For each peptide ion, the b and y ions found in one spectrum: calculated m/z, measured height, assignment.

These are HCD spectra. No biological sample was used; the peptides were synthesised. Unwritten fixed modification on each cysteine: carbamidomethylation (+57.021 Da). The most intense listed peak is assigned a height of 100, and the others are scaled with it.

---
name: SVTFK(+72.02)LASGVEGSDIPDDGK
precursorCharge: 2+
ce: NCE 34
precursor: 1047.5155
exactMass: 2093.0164
peak_list:
- [147.113, 5, "y1"]
- [187.108, 6, "b2"]
- [204.134, 6, "y2"]
- [288.155, 13, "b3"]
- [319.161, 10, "y3"]
- [531.241, 100, "y5"]
- [644.325, 20, "y6"]
- [819.461, 10, "b7"]
- [846.384, 6, "y8"]
- [903.405, 9, "y9"]
- [1032.448, 6, "y10"]
- [1188.538, 5, "y12"]
- [1275.570, 11, "y13"]
- [1346.607, 12, "y14"]
- [1459.691, 6, "y15"]

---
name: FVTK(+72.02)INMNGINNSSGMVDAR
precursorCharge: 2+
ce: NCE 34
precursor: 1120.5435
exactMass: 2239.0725
peak_list:
- [175.119, 25, "y1"]
- [246.156, 100, "y2"]
- [247.144, 19, "b2"]
- [348.192, 7, "b3"]
- [361.183, 12, "y3"]
- [460.251, 3, "y4"]
- [548.308, 6, "b4"]
- [591.292, 4, "y5"]
- [648.313, 6, "y6"]
- [661.392, 2, "b5"]
- [735.345, 5, "y7"]
- [822.377, 5, "y8"]
- [936.420, 5, "y9"]
- [1050.463, 17, "y10"]
- [1163.547, 3, "y11"]
- [1220.569, 13, "y12"]
- [1334.612, 12, "y13"]
- [1465.652, 6, "y14"]
- [1579.695, 9, "y15"]

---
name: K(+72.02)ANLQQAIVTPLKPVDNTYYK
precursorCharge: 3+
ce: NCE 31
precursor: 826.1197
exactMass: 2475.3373
peak_list:
- [147.113, 10, "y1"]
- [237.123, 1, "y3++"]
- [272.160, 18, "b2"]
- [310.176, 10, "y2"]
- [314.177, 1, "b5++"]
- [378.206, 1, "b6++"]
- [386.203, 28, "b3"]
- [413.725, 7, "b7++"]
- [470.267, 1, "b8++"]
- [473.239, 2, "y3"]
- [499.287, 7, "b4"]
- [500.243, 3, "y8++"]
- [519.801, 1, "b9++"]
- [564.290, 9, "y9++"]
- [570.325, 1, "b10++"]
- [620.832, 2, "y10++"]
- [627.346, 3, "b5"]
- [669.359, 4, "y11++"]
- [688.330, 4, "y5"]
- [719.882, 6, "y12++"]
- [739.440, 1, "b13++"]
- [755.405, 4, "b6"]
- [769.417, 3, "y13++"]
- [803.357, 3, "y6"]
- [825.959, 9, "y14++"]
- [826.442, 100, "b7"]
- [861.477, 4, "y15++"]
- [902.425, 3, "y7"]
- [925.507, 7, "y16++"]
- [939.526, 3, "b8"]
- [989.536, 5, "y17++"]
- [999.478, 20, "y8"]
- [1046.078, 10, "y18++"]
- [1103.099, 5, "y19++"]
- [1127.573, 4, "y9"]
- [1138.618, 6, "y20++"]
- [1139.642, 1, "b10"]
- [1240.657, 2, "y10"]
- [1337.710, 16, "y11"]
- [1349.779, 1, "b12"]
- [1438.758, 4, "y12"]
- [1537.826, 5, "y13"]
- [1650.910, 1, "y14"]
- [1721.947, 1, "y15"]
- [1978.064, 1, "y17"]

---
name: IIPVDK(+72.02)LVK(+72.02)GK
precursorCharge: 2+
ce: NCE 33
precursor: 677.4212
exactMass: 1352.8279
peak_list:
- [147.113, 8, "y1"]
- [204.134, 16, "y2"]
- [227.175, 21, "b2"]
- [404.250, 34, "y3"]
- [503.319, 22, "y4"]
- [515.811, 3, "y8++"]
- [564.337, 100, "y9++"]
- [616.403, 17, "y5"]
- [620.879, 3, "y10++"]
- [816.519, 17, "y6"]
- [931.546, 65, "y7"]
- [1030.614, 23, "y8"]
- [1127.667, 65, "y9"]

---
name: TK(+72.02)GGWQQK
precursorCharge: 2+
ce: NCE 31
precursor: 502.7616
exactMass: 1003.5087
peak_list:
- [147.113, 17, "y1"]
- [275.171, 7, "y2"]
- [301.650, 1, "b5++"]
- [302.171, 27, "b2"]
- [359.193, 28, "b3"]
- [365.680, 1, "b6++"]
- [403.230, 4, "y3"]
- [416.214, 3, "b4"]
- [452.238, 7, "y7++"]
- [589.309, 7, "y4"]
- [602.293, 1, "b5"]
- [703.352, 100, "y6"]
- [730.352, 3, "b6"]
- [858.410, 1, "b7"]
- [903.468, 4, "y7"]

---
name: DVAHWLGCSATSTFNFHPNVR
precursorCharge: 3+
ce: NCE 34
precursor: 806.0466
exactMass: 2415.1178
peak_list:
- [175.119, 77, "y1"]
- [212.103, 18, "b4++"]
- [215.103, 58, "b2"]
- [274.187, 15, "y2"]
- [286.140, 34, "b3"]
- [385.209, 15, "y6++"]
- [388.230, 11, "y3"]
- [423.199, 36, "b4"]
- [485.283, 100, "y4"]
- [609.278, 24, "b5"]
- [622.342, 39, "y5"]
- [722.362, 25, "b6"]
- [769.410, 10, "y6"]
- [779.383, 11, "b7"]
- [883.453, 28, "y7"]
- [939.414, 8, "b8"]
- [997.471, 12, "y17++"]
- [1030.522, 28, "y8"]
- [1121.510, 8, "b20++"]
- [1131.569, 13, "y9"]
- [1218.601, 25, "y10"]
- [1319.649, 13, "y11"]

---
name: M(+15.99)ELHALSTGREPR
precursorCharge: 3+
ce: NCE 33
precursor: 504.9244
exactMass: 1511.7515
peak_list:
- [175.119, 21, "y1"]
- [272.172, 84, "y2"]
- [277.085, 17, "b2"]
- [307.672, 1, "y5++"]
- [358.196, 1, "y6++"]
- [390.169, 13, "b3"]
- [401.214, 3, "y3"]
- [401.712, 5, "y7++"]
- [458.254, 17, "y8++"]
- [493.773, 69, "y9++"]
- [527.228, 6, "b4"]
- [556.779, 3, "b10++"]
- [562.302, 100, "y10++"]
- [598.265, 2, "b5"]
- [614.337, 1, "y5"]
- [618.844, 54, "y11++"]
- [621.301, 8, "b11++"]
- [683.365, 16, "y12++"]
- [715.385, 13, "y6"]
- [802.417, 2, "y7"]
- [915.501, 2, "y8"]
- [986.538, 2, "y9"]

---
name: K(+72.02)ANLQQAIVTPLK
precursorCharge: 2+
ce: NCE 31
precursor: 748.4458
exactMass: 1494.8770
peak_list:
- [147.113, 66, "y1"]
- [260.197, 36, "y2"]
- [272.160, 100, "b2"]
- [357.250, 74, "y3"]
- [378.206, 13, "b6++"]
- [386.203, 86, "b3"]
- [458.297, 64, "y4"]
- [470.267, 26, "b8++"]
- [499.287, 50, "b4"]
- [557.366, 4, "y5"]
- [627.346, 14, "b5"]
- [670.450, 11, "y6"]
- [741.487, 32, "y7"]
- [826.442, 7, "b7"]
- [869.545, 33, "y8"]
- [939.526, 1, "b8"]
- [997.604, 38, "y9"]
- [1110.688, 10, "y10"]
- [1224.731, 28, "y11"]
- [1295.768, 12, "y12"]

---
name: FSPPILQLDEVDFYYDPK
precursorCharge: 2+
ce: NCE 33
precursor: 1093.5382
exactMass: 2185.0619
peak_list:
- [147.113, 12, "y1"]
- [235.108, 3, "b2"]
- [244.166, 100, "y2"]
- [332.160, 1, "b3"]
- [359.193, 6, "y3"]
- [429.213, 3, "b4"]
- [522.256, 6, "y4"]
- [542.297, 2, "b5"]
- [655.381, 2, "b6"]
- [685.319, 6, "y5"]
- [783.440, 1, "b7"]
- [832.388, 7, "y6"]
- [947.415, 5, "y7"]
- [976.488, 15, "y16++"]
- [1046.483, 3, "y8"]
- [1140.594, 1, "b10"]
- [1175.526, 4, "y9"]
- [1239.662, 1, "b11"]
- [1290.552, 6, "y10"]
- [1403.637, 7, "y11"]
- [1531.695, 3, "y12"]
- [1644.779, 3, "y13"]
- [1757.863, 1, "y14"]
- [1854.916, 1, "y15"]

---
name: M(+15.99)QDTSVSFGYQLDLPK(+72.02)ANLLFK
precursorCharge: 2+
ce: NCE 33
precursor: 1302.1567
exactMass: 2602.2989
peak_list:
- [147.113, 12, "y1"]
- [276.101, 37, "b2"]
- [294.181, 21, "y2"]
- [391.128, 36, "b3"]
- [407.265, 9, "y3"]
- [492.176, 29, "b4"]
- [520.349, 10, "y4"]
- [579.208, 7, "b5"]
- [634.392, 17, "y5"]
- [678.276, 4, "b6"]
- [705.429, 18, "y6"]
- [765.308, 3, "b7"]
- [1002.598, 100, "y8"]
- [1115.682, 31, "y9"]
- [1230.709, 20, "y10"]
- [1343.793, 18, "y11"]
- [1471.852, 7, "y12"]
- [1634.915, 5, "y13"]
- [1691.937, 15, "y14"]
- [1839.005, 4, "y15"]
- [1926.037, 10, "y16"]